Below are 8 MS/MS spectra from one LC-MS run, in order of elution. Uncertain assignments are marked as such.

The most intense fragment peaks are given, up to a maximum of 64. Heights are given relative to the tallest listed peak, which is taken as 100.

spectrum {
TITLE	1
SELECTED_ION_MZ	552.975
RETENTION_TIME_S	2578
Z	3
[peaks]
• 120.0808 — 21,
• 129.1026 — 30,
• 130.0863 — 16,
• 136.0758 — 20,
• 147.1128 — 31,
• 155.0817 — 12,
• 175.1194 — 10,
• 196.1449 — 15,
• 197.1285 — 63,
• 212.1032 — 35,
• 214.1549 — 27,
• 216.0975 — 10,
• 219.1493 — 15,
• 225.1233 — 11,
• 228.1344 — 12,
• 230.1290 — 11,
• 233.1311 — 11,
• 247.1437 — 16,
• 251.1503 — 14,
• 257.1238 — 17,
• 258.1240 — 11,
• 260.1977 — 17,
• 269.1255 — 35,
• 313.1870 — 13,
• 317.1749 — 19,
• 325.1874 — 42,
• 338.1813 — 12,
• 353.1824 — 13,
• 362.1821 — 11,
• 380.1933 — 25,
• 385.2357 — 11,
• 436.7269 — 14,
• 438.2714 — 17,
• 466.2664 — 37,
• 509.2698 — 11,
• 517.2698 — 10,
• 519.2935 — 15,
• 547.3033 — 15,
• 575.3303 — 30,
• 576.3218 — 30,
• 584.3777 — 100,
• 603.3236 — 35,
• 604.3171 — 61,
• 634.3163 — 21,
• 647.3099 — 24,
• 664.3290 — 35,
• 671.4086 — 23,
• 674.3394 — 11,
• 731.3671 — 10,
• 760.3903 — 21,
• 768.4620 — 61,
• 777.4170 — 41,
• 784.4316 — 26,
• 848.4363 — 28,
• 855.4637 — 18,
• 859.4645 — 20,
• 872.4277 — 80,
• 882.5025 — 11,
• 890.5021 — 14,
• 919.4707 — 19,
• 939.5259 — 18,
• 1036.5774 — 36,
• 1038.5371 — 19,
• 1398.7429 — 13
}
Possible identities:
1. QIELHPGNPSPNLLK - secure, 99%
Calculated monoisotopic mass: 1655.8995 Da | Protein's organism: Sordaria macrospora | Order not fixed by the main ion series: Q1-H5, P11-L13
Annotation:
584.3777: y5
872.4277: b8-NH3
768.4620: y7
325.1874: PNL internal
466.2664: b4-H2O
1036.5774: y10
212.1032: NP internal
603.3236: b5-H2O
269.1255: PGN internal
147.1128: y1
129.1026: y1-H2O
214.1549: a2
380.1933: ELH internal
671.4086: y6
939.5259: y9
260.1977: y2
438.2714: PNLL internal
130.0863: y1-NH3
547.3033: precursor-NH3+++
251.1503: LH internal
1398.7429: y13-NH3
353.1824: b3-H2O
228.1344: NL internal
155.0817: PG internal
882.5025: y8
225.1233: b2-NH3
509.2698: PSPNL internal
362.1821: ELH-H2O internal

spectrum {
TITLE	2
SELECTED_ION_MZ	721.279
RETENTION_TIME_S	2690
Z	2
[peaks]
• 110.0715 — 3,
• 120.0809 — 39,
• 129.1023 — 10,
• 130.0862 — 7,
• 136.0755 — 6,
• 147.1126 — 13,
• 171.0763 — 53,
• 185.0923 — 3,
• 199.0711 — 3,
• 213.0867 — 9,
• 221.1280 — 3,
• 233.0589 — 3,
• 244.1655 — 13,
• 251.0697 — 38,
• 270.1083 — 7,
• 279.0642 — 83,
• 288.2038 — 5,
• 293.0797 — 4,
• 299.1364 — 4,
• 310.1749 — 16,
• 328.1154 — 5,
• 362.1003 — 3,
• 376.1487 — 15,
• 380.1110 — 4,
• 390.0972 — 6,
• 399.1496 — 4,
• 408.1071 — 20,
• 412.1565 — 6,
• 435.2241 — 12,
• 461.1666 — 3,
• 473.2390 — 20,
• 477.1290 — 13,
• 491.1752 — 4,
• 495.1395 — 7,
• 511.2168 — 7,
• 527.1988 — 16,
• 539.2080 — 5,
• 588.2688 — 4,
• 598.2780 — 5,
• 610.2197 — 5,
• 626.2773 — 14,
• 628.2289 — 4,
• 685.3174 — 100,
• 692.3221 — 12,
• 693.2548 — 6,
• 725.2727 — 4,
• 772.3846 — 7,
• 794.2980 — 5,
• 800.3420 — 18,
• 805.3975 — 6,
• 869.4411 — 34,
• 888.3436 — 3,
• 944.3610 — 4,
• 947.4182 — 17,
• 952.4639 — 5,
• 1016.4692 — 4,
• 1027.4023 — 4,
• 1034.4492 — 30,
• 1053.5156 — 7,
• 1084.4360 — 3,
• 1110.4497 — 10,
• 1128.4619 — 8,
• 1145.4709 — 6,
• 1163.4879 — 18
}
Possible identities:
1. DM(diox)ESFDPDYYK - probable, 85%
Calculated monoisotopic mass: 1440.5391 Da | Protein's organism: Sordaria macrospora | Order not fixed by the main ion series: D1-M2
Annotation:
685.3174: y5
279.0642: b2
120.0809: imm(F)
251.0697: a2
1034.4492: y8
473.2390: y3
408.1071: b3
1163.4879: y9
800.3420: y6
947.4182: y7
310.1749: y2
376.1487: PDY internal
147.1126: y1
477.1290: b4-H2O
129.1023: y1-H2O
213.0867: DP internal
130.0862: y1-NH3
495.1395: b4
136.0755: imm(Y)
1145.4709: y9-H2O
390.0972: b3-H2O
328.1154: DPD internal
491.1752: DPDY internal
293.0797: M(diox)E internal
588.2688: y4
380.1110: a3
185.0923: DP-CO internal

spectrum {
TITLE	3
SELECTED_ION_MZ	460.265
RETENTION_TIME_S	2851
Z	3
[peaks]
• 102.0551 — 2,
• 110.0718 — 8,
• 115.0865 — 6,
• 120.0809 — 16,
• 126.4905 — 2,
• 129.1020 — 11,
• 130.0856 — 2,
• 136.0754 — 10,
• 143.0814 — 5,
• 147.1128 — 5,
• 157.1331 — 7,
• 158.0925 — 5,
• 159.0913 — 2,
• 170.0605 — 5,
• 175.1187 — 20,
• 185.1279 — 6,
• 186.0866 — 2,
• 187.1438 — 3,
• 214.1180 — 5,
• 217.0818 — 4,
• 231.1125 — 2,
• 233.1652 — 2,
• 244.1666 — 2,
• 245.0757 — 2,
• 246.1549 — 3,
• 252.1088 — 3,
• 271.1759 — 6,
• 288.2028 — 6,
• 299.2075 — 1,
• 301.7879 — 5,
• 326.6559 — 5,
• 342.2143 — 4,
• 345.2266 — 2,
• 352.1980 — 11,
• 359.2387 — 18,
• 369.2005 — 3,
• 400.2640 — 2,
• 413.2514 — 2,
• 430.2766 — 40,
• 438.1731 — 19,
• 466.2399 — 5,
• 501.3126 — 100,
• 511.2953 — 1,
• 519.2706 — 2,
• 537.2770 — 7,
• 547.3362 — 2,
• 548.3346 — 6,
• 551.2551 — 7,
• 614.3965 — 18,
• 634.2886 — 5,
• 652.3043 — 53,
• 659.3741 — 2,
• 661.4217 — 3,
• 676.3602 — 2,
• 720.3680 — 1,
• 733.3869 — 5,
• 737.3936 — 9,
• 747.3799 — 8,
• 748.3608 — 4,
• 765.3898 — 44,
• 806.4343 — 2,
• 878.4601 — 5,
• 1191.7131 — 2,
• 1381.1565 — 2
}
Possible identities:
1. TIHNADIIAAALR - secure, 99%
Calculated monoisotopic mass: 1377.7728 Da | Protein's organism: Sordaria macrospora | Order not fixed by the main ion series: T1-H3
Annotation:
501.3126: y5
652.3043: b6
765.3898: b7
430.2766: y4
175.1187: y1
438.1731: HNAD internal
614.3965: y6
359.2387: y3
352.1980: b3
737.3936: a7
110.0718: imm(H)
747.3799: b7-H2O
157.1331: IA-CO internal
537.2770: b5
185.1279: IA internal
115.0865: AA-CO internal
271.1759: y2-NH3
288.2028: y2
158.0925: y1-NH3
214.1180: AAA internal
466.2399: b4
143.0814: AA internal
634.2886: b6-H2O
326.6559: b6++
342.2143: y3-NH3
748.3608: b7-NH3
252.1088: HN internal
187.1438: a2
519.2706: b5-H2O
413.2514: y4-NH3
186.0866: NA internal

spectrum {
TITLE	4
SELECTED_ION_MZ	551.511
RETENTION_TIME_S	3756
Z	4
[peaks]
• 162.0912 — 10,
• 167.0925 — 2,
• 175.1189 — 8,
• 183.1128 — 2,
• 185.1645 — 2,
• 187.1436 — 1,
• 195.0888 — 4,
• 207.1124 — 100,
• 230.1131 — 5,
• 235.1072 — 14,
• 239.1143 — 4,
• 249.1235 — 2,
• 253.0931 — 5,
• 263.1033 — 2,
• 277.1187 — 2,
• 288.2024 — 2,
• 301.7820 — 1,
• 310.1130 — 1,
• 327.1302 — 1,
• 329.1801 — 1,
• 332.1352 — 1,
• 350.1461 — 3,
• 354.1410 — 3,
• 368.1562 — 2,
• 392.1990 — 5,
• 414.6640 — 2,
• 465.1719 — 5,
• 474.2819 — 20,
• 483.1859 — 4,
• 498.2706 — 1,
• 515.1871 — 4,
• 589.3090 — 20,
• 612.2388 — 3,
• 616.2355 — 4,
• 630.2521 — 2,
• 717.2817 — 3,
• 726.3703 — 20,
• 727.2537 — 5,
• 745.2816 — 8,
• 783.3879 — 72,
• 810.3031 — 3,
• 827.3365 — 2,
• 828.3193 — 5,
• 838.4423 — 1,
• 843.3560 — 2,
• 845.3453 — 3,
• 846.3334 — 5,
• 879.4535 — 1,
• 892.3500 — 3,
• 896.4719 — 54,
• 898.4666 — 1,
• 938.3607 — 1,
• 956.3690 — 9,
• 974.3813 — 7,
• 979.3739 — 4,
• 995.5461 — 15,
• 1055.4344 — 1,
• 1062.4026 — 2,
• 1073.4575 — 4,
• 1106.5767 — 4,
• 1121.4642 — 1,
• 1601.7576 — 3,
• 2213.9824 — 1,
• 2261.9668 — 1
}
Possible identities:
1. SFETHDFDTQVLGHDWLR - secure, 99%
Calculated monoisotopic mass: 2202.0130 Da | Protein's organism: Sordaria macrospora | Order not fixed by the main ion series: S1-F2, E3-H5, F7-D8, T9-Q10
Annotation:
207.1124: a2
783.3879: y6
896.4719: y7
726.3703: y5
474.2819: y3
589.3090: y4
995.5461: y8
235.1072: b2
175.1189: y1
253.0931: HD internal
846.3334: b7-H2O
392.1990: y6++
230.1131: TQ internal
239.1143: TH internal
483.1859: ETHD internal
979.3739: b8
1106.5767: y9-NH3
195.0888: GH internal
515.1871: HDFD internal
350.1461: ETH-H2O internal
1601.7576: y13
717.2817: b6
354.1410: THD internal
167.0925: GH-CO internal
288.2024: y2
277.1187: FE internal
249.1235: FE-CO internal
368.1562: ETH internal
263.1033: DF internal
1062.4026: b9-H2O
310.1130: GHD internal
498.2706: y8++
879.4535: y7-NH3
329.1801: TQV internal

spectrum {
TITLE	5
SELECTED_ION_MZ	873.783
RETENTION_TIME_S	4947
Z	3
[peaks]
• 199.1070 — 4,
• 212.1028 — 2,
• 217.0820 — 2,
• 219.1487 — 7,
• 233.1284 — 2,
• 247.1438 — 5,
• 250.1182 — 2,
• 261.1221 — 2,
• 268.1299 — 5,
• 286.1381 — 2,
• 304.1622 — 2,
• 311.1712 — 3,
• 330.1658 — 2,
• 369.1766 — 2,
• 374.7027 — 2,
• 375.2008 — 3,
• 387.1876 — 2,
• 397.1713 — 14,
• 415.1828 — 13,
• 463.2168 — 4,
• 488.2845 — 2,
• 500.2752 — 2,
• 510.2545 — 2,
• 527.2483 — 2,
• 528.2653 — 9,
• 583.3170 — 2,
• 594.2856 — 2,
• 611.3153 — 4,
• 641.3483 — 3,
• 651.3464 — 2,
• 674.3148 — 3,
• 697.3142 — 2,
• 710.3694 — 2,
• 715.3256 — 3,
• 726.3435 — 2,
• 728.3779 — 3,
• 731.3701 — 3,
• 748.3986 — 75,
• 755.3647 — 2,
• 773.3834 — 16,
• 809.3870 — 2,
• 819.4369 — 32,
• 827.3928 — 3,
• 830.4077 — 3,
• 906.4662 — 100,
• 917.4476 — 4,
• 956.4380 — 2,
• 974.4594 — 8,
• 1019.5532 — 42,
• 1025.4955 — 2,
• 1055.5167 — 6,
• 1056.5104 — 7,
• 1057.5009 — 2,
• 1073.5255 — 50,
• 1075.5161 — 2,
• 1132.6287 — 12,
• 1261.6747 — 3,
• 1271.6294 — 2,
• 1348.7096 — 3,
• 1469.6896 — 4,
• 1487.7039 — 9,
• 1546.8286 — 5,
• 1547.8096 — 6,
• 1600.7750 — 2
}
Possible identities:
1. FVTDPNVGSGVPTSELISAPYLAER - secure, 99%
Calculated monoisotopic mass: 2618.3228 Da | Protein's organism: Sordaria macrospora | Order not fixed by the main ion series: F1-V2, T3-D4, P5-N6, S9-G10, P12-T13, E24-R25
Annotation:
906.4662: y8
748.3986: y6
1073.5255: b11
1019.5532: y9
819.4369: y7
773.3834: b7
415.1828: PTSE internal
1132.6287: y10
1487.7039: b15
528.2653: PTSEL internal
974.4594: b10
1056.5104: b11-NH3
219.1487: a2
1055.5167: b11-H2O
268.1299: PTS-H2O internal
247.1438: b2
199.1070: PT internal
463.2168: b4
1469.6896: b15-H2O
311.1712: PNV internal
674.3148: b6
641.3483: PTSELI internal
375.2008: y3
731.3701: y6-NH3
1348.7096: y12
1261.6747: y11
830.4077: b8
212.1028: PN internal
330.1658: SEL internal
651.3464: y5
488.2845: y4
374.7027: y6++
956.4380: b10-H2O
755.3647: b7-H2O
1271.6294: b13
1600.7750: b16
217.0820: TD internal
261.1221: PY internal
233.1284: PY-CO internal
304.1622: y2
286.1381: PTS internal

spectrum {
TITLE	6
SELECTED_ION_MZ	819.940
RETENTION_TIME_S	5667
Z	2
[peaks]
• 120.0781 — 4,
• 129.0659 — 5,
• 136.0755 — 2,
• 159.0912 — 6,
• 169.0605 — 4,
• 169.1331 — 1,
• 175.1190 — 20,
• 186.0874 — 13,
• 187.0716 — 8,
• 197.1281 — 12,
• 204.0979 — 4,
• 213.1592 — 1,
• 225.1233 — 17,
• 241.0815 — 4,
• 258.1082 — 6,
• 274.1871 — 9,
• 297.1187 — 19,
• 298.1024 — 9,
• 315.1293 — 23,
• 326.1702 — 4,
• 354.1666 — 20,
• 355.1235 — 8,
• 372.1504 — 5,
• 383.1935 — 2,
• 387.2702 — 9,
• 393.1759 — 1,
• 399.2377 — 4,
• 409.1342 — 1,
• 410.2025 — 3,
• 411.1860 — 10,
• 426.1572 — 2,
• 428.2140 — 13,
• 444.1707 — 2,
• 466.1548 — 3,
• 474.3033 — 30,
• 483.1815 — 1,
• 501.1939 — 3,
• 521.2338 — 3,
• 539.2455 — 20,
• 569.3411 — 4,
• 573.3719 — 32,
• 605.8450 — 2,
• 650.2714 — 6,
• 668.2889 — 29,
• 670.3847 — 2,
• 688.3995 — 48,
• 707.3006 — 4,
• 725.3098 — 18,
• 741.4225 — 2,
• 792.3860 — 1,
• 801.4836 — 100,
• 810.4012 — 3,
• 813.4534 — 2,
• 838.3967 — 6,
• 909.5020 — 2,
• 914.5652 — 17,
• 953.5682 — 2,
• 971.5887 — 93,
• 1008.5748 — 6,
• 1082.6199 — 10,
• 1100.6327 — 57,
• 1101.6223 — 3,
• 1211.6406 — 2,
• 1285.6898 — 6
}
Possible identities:
1. (pyro)-ELEGQEGILDVSLVR - favoured, 75%
Annotation:
801.4836: y7
971.5887: y9
1100.6327: y10
688.3995: y6
573.3719: y5
474.3033: y4
668.2889: b6
315.1293: EGQ internal
539.2455: b5
175.1190: y1
354.1666: b3
297.1187: EGQ-H2O internal
725.3098: b7
225.1233: b2
914.5652: y8
428.2140: LEGQ internal
186.0874: GQ internal
197.1281: a2
411.1860: b4
1082.6199: y10-H2O
387.2702: y3
274.1871: y2
187.0716: EG internal
650.2714: b6-H2O
838.3967: b8
258.1082: QE internal
372.1504: GQEG internal
169.0605: EG-H2O internal
707.3006: b7-H2O
326.1702: a3
810.4012: a8
521.2338: b5-H2O
670.3847: y6-H2O
605.8450: y11-H2O++
444.1707: EGQE internal
383.1935: a4
393.1759: b4-H2O
213.1592: LV internal

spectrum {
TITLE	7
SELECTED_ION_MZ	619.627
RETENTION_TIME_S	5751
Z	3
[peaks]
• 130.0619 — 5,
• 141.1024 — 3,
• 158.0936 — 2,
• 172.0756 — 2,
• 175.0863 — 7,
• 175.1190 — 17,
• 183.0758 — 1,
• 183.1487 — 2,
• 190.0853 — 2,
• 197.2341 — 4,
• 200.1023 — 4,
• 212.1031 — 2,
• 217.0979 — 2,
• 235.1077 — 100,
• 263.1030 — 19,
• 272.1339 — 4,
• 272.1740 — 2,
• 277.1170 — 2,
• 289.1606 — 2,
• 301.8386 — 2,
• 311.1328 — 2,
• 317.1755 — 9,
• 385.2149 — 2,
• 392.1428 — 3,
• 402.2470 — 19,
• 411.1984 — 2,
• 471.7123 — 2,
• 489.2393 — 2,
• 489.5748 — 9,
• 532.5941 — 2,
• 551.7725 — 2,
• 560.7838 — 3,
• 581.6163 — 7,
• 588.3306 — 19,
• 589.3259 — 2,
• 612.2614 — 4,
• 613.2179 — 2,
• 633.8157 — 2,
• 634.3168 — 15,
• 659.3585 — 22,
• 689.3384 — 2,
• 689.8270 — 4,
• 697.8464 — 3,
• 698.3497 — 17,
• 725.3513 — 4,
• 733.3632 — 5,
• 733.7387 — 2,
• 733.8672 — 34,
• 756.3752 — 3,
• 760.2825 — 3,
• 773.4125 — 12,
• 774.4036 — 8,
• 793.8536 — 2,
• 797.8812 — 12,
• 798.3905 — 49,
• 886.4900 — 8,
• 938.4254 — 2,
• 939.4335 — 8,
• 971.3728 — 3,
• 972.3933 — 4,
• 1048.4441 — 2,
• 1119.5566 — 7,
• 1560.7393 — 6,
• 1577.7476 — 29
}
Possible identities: unknown

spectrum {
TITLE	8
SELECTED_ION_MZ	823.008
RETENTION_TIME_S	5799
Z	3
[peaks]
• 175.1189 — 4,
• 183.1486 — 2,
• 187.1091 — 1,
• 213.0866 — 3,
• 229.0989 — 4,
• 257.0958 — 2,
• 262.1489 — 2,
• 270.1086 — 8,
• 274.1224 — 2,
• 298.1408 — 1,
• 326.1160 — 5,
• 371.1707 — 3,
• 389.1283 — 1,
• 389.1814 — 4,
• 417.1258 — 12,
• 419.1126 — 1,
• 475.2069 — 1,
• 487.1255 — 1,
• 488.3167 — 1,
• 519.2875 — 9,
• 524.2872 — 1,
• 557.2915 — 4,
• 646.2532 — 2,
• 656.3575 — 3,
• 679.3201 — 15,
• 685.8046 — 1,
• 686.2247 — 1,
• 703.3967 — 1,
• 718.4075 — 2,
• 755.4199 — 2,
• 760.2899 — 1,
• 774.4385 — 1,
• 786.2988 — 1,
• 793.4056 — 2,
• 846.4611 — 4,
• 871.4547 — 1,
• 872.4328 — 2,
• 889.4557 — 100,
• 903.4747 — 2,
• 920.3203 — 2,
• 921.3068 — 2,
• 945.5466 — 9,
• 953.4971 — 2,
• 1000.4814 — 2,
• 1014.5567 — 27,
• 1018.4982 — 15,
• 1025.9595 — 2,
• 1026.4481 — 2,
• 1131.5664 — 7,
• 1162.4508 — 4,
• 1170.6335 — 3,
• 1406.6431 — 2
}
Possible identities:
1. C(pyrocam)IC(cam)PDGFGGDNC(cam)LEPLC(cam)GSLSR - uncertain, 40%
Annotation:
889.4557: y8
679.3201: y6
1018.4982: y9
417.1258: b3
519.2875: y5
270.1086: PDG internal
229.0989: a2
557.2915: y10-H2O++
175.1189: y1
213.0866: PD internal
257.0958: b2
1000.4814: y9-H2O
262.1489: y2
1025.9595: y19++
274.1224: IC(cam) internal
872.4328: y8-NH3
686.2247: b6
389.1283: a3
871.4547: y8-H2O

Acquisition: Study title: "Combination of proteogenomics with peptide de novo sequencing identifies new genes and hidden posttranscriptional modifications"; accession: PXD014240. Sample source (organism): Sordaria macrospora. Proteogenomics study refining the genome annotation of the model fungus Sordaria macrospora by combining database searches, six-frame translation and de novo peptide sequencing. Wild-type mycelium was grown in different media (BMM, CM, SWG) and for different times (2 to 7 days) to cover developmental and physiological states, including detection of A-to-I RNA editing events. Experimental condition: strain: R19027 (wild type); genotype: wild type; genome: PRJNA391581; material: mycelium; time: 7 days; medium: BMM liquid medium; method: trypsin digestion, pH 8. The protease here was trypsin.